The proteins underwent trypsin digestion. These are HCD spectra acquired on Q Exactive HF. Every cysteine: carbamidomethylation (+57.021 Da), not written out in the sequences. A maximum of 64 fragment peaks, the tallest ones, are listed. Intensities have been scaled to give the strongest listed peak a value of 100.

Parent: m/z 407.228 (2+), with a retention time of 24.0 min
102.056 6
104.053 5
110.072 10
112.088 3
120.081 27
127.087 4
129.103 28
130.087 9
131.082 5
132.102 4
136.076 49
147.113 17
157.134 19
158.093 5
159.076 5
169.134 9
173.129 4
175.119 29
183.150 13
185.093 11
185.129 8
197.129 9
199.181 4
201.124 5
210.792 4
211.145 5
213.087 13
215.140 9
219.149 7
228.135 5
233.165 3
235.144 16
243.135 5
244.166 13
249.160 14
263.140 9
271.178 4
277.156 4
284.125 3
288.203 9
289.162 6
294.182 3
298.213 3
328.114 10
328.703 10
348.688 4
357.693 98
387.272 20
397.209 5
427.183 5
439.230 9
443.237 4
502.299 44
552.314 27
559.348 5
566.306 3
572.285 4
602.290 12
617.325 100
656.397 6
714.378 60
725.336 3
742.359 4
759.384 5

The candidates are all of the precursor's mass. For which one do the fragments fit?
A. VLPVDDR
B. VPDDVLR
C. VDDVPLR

Answer: B (VPDDVLR). For the b and y ions, the match counts are 3 for A, 9 for B and 4 for C.

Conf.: 99%
Annotation:
- y1, 175.119
- y2, 288.203
- y3, 387.272
- y4, 502.299
- y5, 617.325
- y6, 714.378
- y6^2+, 357.693
- b2, 197.129
- b4, 427.183
- y1-17, 158.093
- y2-17, 271.178
- y6-18^2+, 348.688
- a2, 169.134
- int(PD-28), 185.093
- int(PD), 213.087
- int(PDD), 328.114
- immonium R-17, 112.088